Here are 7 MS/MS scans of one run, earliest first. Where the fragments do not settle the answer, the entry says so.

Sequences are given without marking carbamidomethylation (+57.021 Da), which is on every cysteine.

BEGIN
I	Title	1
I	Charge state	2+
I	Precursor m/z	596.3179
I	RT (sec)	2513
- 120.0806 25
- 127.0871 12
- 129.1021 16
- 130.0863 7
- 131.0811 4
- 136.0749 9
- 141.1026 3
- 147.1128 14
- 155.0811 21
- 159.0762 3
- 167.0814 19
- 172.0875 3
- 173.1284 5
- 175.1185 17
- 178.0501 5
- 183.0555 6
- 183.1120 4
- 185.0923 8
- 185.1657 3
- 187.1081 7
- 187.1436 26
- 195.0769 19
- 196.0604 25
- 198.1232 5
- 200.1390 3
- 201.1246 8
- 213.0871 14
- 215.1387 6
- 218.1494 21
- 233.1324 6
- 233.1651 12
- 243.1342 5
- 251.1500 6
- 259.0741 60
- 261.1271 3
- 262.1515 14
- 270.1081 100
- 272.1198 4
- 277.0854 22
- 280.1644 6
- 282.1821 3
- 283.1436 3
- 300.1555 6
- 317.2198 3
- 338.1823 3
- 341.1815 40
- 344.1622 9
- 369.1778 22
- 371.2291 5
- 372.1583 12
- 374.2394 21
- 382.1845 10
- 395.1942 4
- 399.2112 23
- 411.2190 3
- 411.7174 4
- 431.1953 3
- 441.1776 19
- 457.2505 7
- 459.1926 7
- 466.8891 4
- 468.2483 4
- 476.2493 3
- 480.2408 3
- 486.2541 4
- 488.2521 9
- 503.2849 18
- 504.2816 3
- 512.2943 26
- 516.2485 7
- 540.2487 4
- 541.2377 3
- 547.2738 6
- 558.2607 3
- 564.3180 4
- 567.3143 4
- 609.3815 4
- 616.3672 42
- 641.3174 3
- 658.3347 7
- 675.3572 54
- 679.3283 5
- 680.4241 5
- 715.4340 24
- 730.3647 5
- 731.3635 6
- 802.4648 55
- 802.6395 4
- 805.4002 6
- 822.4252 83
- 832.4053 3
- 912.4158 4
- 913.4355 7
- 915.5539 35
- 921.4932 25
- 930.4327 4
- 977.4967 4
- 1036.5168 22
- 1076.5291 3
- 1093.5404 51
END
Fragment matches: 147.1128 y1 +K, 218.1494 y2 +A, 317.2198 y3 +V, 374.2394 y4 +G, 503.2849 y5 +E, 616.3672 y6 +L, 715.4340 y7 +V, 802.4648 y8 +S, 915.5539 y9 +L, 277.0854 b2 +EM(+15.99), 129.1021 y1-H2O, 130.0863 y1-NH3, 200.1390 y2-H2O, 201.1246 y2-NH3, 486.2541 y5-NH3, 213.0871 b2-CH4SO, 259.0741 b2-H2O, 372.1583 b3-H2O, 459.1926 b4-H2O, 558.2607 b5-H2O, 564.3180 precursor-CH4SO(2+), 300.1555 LEG internal
Candidate: EM(+15.99)LSVLEGVAK
Probability: 0.99

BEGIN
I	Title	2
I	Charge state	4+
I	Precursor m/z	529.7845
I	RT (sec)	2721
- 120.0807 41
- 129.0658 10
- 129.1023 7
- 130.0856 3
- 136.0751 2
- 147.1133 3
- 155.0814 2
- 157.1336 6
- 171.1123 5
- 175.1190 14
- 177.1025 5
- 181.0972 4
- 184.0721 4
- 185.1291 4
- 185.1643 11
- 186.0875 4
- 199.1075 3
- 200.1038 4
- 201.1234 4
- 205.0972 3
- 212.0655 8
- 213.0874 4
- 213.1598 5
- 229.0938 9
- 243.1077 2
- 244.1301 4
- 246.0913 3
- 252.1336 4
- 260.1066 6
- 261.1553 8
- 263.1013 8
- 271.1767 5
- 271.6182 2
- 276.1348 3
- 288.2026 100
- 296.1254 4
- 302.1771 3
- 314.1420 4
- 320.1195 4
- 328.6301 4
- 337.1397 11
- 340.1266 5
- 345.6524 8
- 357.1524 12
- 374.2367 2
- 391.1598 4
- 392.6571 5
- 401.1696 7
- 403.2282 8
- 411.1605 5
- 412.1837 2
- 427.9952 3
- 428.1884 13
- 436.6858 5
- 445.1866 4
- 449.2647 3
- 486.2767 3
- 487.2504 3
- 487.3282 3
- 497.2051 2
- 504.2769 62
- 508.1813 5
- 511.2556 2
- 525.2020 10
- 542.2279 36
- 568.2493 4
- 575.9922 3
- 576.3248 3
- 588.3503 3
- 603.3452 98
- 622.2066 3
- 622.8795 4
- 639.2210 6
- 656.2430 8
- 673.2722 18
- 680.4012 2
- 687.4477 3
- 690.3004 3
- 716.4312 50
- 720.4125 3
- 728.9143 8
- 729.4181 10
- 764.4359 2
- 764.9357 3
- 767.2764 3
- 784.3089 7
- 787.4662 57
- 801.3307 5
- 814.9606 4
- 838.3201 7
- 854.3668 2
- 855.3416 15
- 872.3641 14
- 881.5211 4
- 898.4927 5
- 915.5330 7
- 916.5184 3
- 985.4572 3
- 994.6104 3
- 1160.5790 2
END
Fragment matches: 147.1133 y1 +K, 261.1553 y2 +N, 374.2367 y3 +L, 487.3282 y4 +L, 687.4477 y6 +TV, 881.5211 y8 +GH, 994.6104 y9 +L, 622.8795 y11(2+) +LH, 680.4012 y12(2+) +D, 728.9143 y13(2+) +P, 486.2767 y13(3+), 764.4359 y14(2+) +A, 814.9606 y15(2+) +T, 575.9922 y16(3+) +P, 129.0658 b2 +AG, 276.1348 b3 +F, 391.1598 b4 +D, 872.3641 b9, 985.4572 b10 +L, 129.1023 y1-H2O, 130.0856 y1-NH3, 244.1301 y2-NH3, 720.4125 y13-NH3(2+), 854.3668 b9-H2O, 120.0807 immonium F, 576.3248 y16(3+)+i, 729.4181 y13(2+)+i, 764.9357 y14(2+)+i
Candidate: AGFDPTAPDLHLGHTVLLNK
Probability: 0.90
Apparently also in the isolation window: NNQANMQALVTDLR, charge 3, m/z 529.93; its peaks: 175.1190 y1, 229.0938 b2, 288.2026 y2, 357.1524 b3, 403.2282 y3, 428.1884 b4, 504.2769 y4, 542.2279 b5, 603.3452 y5, 673.2722 b6, 716.4312 y6, 787.4662 y7, 801.3307 b7

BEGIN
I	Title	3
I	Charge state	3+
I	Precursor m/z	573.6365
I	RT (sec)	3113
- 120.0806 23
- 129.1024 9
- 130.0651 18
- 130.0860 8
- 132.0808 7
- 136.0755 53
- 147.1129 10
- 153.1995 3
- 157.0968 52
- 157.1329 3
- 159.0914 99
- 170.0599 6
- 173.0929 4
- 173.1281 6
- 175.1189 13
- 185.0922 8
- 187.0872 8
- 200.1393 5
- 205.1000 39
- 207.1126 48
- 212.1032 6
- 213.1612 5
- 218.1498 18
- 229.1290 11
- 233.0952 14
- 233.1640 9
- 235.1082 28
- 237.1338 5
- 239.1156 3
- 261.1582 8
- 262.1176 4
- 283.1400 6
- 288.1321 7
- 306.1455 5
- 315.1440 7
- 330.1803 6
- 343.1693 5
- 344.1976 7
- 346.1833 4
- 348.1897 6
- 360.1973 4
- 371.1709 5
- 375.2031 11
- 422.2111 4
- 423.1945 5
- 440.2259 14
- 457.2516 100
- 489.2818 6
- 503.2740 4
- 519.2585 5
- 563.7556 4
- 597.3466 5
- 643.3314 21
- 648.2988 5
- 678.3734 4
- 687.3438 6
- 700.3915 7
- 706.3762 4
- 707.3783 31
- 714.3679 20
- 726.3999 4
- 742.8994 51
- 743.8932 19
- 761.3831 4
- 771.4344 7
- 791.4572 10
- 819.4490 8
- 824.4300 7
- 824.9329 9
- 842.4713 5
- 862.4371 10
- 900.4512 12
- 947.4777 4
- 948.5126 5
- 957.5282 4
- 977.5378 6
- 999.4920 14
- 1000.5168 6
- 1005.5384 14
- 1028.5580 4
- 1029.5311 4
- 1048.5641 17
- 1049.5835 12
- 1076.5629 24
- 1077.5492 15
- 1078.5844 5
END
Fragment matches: 175.1189 y1 +R, 360.1973 y3 +NA, 457.2516 y4 +P, 229.1290 y4(2+), 643.3314 y5 +W, 714.3679 y6 +A, 900.4512 y7 +W, 707.3783 y11(2+), 742.8994 y12(2+) +A, 824.4300 y13(2+) +Y, 235.1082 b2 +AY, 306.1455 b3 +A, 706.3762 b6 +PRF, 819.4490 b7 +L, 1005.5384 b8 +W, 503.2740 b8(2+), 1076.5629 b9 +A, 343.1693 y3-NH3, 440.2259 y4-NH3, 288.1321 b3-H2O, 207.1126 a2, 678.3734 a6, 791.4572 a7, 977.5378 a8, 212.1032 PN internal, 233.1640 FL-CO internal, 261.1582 FL internal, 283.1400 PNA internal, 700.3915 PRFLW internal, 771.4344 PRFLWA internal, 120.0806 immonium F, 136.0755 immonium Y, 159.0914 immonium W, 824.9329 y13(2+)+i
Candidate: AYAPRFLWAWPNAR
Probability: 0.50
Also possible: AYAPRFIWAWPNAR, probability 0.50

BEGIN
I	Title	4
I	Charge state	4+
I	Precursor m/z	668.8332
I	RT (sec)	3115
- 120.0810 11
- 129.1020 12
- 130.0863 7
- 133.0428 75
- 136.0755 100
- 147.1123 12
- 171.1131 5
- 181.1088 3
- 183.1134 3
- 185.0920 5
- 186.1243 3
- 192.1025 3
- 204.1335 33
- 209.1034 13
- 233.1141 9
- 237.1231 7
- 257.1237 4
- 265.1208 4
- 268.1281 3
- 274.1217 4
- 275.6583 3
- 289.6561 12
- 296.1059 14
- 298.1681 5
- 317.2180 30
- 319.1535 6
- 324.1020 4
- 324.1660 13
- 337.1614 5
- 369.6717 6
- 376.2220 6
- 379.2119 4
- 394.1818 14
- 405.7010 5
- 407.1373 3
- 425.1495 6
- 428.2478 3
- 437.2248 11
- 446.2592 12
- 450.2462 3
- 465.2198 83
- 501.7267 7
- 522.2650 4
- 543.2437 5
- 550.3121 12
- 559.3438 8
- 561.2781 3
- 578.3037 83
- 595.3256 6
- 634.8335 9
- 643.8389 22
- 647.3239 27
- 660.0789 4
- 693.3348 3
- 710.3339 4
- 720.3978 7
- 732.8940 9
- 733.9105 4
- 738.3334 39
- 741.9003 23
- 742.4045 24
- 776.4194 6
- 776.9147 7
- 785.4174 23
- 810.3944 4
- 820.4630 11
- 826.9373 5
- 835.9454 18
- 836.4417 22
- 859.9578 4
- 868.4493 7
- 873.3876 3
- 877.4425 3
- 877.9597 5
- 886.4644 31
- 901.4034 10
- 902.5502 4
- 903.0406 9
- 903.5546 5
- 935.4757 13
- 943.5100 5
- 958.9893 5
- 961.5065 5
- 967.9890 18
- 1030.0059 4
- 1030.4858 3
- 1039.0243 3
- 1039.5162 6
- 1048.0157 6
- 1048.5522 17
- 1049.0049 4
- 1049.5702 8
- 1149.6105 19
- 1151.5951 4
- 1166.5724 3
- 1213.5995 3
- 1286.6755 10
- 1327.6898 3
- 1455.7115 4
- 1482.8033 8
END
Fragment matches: 147.1123 y1 +K, 204.1335 y2 +G, 317.2180 y3 +L, 446.2592 y4 +E, 559.3438 y5 +L, 820.4630 y7 +NF, 935.4757 y8 +D, 1048.5522 y9 +L, 1149.6105 y10 +T, 1286.6755 y11 +H, 643.8389 y11(2+), 1482.8033 y13 +PV, 741.9003 y13(2+), 785.4174 y14(2+) +S, 835.9454 y15(2+) +T, 886.4644 y16(2+) +T, 967.9890 y17(2+) +Y, 1048.0157 y18(2+) +C, 209.1034 b2 +HA, 337.1614 b3 +Q, 394.1818 b4 +G, 465.2198 b5 +A, 233.1141 b5(2+), 578.3037 b6 +I, 289.6561 b6(2+), 738.3334 b7 +C, 369.6717 b7(2+), 901.4034 b8 +Y, 501.7267 b9(2+) +T, 129.1020 y1-H2O, 130.0863 y1-NH3, 186.1243 y2-H2O, 428.2478 y4-H2O, 634.8335 y11-H2O(2+), 732.8940 y13-H2O(2+), 776.4194 y14-H2O(2+), 776.9147 y14-NH3(2+), 826.9373 y15-H2O(2+), 877.9597 y16-NH3(2+), 958.9893 y17-H2O(2+), 319.1535 b3-H2O, 561.2781 b6-NH3, 543.2437 b10-H2O(2+), 181.1088 a2, 437.2248 a5, 550.3121 a6, 171.1131 LG internal, 185.0920 SP internal, 257.1237 AQG internal, 274.1217 IC internal, 296.1059 CY-CO internal, 324.1020 CY internal, 407.1373 CYT-H2O internal, 425.1495 CYT internal, 120.0810 immonium F, 133.0428 immonium C(cam), 136.0755 immonium Y, 742.4045 y13(2+)+i, 836.4417 y15(2+)+i
Candidate: HAQGAICYTTSPVHTLDNFLELGK
Probability: 0.99

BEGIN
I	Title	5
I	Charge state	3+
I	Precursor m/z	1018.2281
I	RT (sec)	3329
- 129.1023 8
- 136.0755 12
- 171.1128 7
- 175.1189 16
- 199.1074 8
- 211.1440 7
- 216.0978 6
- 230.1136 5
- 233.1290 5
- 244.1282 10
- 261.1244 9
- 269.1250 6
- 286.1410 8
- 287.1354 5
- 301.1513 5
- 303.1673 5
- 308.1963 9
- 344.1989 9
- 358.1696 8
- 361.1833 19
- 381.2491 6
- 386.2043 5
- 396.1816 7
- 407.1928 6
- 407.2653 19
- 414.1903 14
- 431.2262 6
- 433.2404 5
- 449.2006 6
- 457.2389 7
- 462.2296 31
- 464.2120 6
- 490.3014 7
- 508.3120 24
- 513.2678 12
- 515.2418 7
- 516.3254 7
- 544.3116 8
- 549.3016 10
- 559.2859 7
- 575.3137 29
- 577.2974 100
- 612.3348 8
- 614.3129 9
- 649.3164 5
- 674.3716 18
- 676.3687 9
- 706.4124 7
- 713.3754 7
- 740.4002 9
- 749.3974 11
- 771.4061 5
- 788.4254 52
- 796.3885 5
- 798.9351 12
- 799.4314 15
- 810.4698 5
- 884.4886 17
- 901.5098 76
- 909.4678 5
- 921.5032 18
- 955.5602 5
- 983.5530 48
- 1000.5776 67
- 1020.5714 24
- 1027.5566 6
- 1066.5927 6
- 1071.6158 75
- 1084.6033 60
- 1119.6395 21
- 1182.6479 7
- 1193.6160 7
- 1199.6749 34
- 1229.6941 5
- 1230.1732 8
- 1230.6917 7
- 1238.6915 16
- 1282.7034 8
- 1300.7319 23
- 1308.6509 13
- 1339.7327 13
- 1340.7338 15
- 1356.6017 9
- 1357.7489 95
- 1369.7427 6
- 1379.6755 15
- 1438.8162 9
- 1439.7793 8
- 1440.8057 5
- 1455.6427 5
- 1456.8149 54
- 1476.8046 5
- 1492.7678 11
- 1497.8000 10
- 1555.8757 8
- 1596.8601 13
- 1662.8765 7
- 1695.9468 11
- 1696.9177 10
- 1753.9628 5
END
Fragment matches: 175.1189 y1 +R, 361.1833 y3 +GE, 462.2296 y4 +T, 575.3137 y5 +L, 788.4254 y7 +NV, 901.5098 y8 +I, 1000.5776 y9 +V, 1071.6158 y10 +A, 1199.6749 y11 +Q, 1300.7319 y12 +T, 1357.7489 y13 +G, 1456.8149 y14 +V, 1555.8757 y15 +V, 1238.6915 y24(2+), 244.1282 b2 +KD, 577.2974 b5 +LGY, 771.4061 b7 +PP, 386.2043 b7(2+), 884.4886 b8 +L, 983.5530 b9 +V, 1084.6033 b10 +T, 1282.7034 b12 +PT, 1369.7427 b13 +S, 1497.8000 b14 +Q, 749.3974 b14(2+), 1596.8601 b15 +V, 798.9351 b15(2+), 1695.9468 b16 +V, 1439.7793 b28(2+), 287.1354 y2-NH3, 1182.6479 y11-NH3, 1339.7327 y13-H2O, 1229.6941 y24-H2O(2+), 1230.1732 y24-NH3(2+), 199.1074 b4-NH3(2+), 559.2859 b5-H2O, 1066.5927 b10-H2O, 676.3687 b13-H2O(2+), 740.4002 b14-H2O(2+), 549.3016 a5, 955.5602 a9, 171.1128 LG internal, 211.1440 PL internal, 216.0978 SQ internal, 230.1136 TQ internal, 233.1290 YP-CO internal, 261.1244 YP internal, 286.1410 DLG internal, 301.1513 TQA internal, 308.1963 PPL internal, 358.1696 GTQA internal, 407.2653 PPLV internal, 431.2262 LGYP internal, 449.2006 DLGY internal, 508.3120 PPLVT internal, 513.2678 PTSQV internal, 612.3348 PTSQVV internal, 136.0755 immonium Y, 799.4314 b15(2+)+i, 1340.7338 y13-H2O+i
Candidate: KDLGYPPLVTPTSQVVGTQAVINVLTGER
Probability: 0.99

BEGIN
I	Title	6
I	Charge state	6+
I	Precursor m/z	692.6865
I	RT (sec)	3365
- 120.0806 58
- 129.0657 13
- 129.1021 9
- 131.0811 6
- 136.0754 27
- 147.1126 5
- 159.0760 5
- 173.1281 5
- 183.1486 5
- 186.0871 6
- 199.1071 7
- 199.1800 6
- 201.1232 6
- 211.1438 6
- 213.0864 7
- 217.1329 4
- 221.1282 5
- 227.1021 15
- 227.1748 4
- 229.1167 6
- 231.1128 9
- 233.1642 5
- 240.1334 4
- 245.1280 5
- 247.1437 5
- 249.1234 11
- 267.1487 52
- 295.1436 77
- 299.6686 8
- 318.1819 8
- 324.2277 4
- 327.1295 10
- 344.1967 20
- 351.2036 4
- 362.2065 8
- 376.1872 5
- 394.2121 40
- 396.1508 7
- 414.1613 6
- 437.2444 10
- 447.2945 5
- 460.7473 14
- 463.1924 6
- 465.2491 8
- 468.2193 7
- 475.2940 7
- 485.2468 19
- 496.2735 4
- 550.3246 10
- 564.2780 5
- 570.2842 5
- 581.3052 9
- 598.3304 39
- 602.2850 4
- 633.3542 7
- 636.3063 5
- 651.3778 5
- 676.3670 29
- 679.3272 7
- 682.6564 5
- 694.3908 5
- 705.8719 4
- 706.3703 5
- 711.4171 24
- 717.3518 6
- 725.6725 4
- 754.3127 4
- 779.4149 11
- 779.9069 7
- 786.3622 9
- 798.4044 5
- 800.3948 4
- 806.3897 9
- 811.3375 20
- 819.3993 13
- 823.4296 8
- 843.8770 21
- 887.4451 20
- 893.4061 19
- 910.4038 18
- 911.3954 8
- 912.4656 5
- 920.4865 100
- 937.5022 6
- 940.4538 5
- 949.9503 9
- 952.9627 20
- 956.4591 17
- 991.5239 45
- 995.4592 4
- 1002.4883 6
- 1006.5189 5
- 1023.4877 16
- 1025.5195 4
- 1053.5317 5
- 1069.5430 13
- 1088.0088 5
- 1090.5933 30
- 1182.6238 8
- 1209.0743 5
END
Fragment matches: 147.1126 y1 +K, 819.3993 y7, 956.4591 y8 +H, 1069.5430 y9 +L, 1182.6238 y10 +I, 705.8719 y12(2+) +DI, 887.4451 y15(2+) +SEF, 952.9627 y16(2+) +M, 1209.0743 y21(2+), 806.3897 y21(3+), 485.2468 b4, 598.3304 b5 +L, 299.6686 b5(2+), 711.4171 b6 +I, 937.5022 b8 +PE, 129.1021 y1-H2O, 468.2193 b4-NH3, 581.3052 b5-NH3, 694.3908 b6-NH3, 920.4865 b8-NH3, 460.7473 b8-NH3(2+), 324.2277 LIP internal, 327.1295 PDN internal, 376.1872 FDI internal, 414.1613 PDNS internal, 550.3246 PEPLL internal, 120.0806 immonium F, 136.0754 immonium Y, 706.3703 y12(2+)+i
Candidate: KNNQLIPEPLLTQSSAPDNSVMSEFDIILHGESYHVK
Probability: 0.90

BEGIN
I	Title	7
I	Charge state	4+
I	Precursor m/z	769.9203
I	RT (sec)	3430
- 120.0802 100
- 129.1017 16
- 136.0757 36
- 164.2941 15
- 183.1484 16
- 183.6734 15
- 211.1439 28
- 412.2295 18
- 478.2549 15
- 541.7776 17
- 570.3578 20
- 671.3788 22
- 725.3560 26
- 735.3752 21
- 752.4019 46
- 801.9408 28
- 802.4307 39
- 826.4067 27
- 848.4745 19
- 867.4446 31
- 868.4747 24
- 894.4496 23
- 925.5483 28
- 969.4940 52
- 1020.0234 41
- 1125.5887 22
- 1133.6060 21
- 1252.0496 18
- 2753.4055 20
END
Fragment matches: 412.2295 y4, 752.4019 y15(2+), 801.9408 y16(2+) +V, 867.4446 y17(2+) +M, 969.4940 y19(2+) +GF, 1020.0234 y20(2+) +T, 1133.6060 y22(2+) +NI, 2753.4055 y26, 211.1439 b2 +IP, 570.3578 b5 +LVF, 925.5483 b8 +LQN, 129.1017 y1-H2O, 671.3788 y13-H2O(2+), 183.1484 a2, 120.0802 immonium F, 136.0757 immonium Y
Candidate: IPLVFLQNITGFMVGSKYEASGIAKHGAK
Probability: 0.90

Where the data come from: Species in the dataset: Legionella pneumophila subsp. pneumophila and Legionella pneumophila subsp. pneumophila str. Philadelphia 1. Endogenous methylcrotonyl-CoA carboxylase from Legionella pneumophila was purified by affinity chromatography and resolved by SDS-PAGE. Excised gel bands were analysed by mass spectrometry to confirm the protein components identified in the cryo-EM structure. The sample: strain: Philadelphia 1 (ATCC 33152); extract: StrepXT affinity purification, SDS-PAGE gel band. For digestion, trypsin was used. What were the spectra measured on? Orbitrap Exploris 240.